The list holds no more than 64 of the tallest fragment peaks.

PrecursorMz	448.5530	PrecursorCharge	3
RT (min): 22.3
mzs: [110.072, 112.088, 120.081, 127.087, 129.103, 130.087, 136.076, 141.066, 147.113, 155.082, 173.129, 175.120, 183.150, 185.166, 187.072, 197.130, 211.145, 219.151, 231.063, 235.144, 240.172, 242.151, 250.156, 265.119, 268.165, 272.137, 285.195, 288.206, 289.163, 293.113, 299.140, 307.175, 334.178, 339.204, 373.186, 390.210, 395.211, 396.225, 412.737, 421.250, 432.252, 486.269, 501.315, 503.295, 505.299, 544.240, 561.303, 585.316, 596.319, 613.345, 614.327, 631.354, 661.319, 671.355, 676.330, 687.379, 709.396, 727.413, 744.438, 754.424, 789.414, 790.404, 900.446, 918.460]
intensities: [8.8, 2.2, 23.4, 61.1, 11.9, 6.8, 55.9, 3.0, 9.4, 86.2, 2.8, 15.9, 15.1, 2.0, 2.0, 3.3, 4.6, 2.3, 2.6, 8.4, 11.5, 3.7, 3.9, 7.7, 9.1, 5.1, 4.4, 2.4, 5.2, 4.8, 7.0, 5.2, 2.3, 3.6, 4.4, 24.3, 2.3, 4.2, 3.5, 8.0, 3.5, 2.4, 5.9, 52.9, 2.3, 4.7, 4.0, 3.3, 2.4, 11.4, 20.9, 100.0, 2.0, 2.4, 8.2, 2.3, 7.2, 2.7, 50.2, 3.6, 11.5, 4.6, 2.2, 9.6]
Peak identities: 112.09 -> immonium R-NH3, 129.10 -> y1-H2O, 130.09 -> y1-NH3, 136.08 -> immonium Y, 147.11 -> y1, 235.14 -> a2, 395.21 -> y6++, 432.25 -> y3, 561.30 -> y4, 676.33 -> y5, 789.41 -> y6, 900.45 -> y7-H2O, 918.46 -> y7
Matches: {"VYYELDEERK": "99%"}
Mods: none | Mass error: -2.5 ppm | Cleavages seen: 6 of 9 | Measured neutral mass: 1342.637 Da

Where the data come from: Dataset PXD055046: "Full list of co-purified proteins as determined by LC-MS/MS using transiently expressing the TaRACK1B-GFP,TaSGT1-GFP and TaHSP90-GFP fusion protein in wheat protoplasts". The sample was sourced from Triticum aestivum. Conditions of this sample: material: protoplasts; genotype: transient expression of TaSGT1-GFP; treatment: bait TaSGT1-GFP; time: 16 h after transfection; extract: immunoprecipitation eluate. Protein cleavage by trypsin. Fragmentation was done with HCD.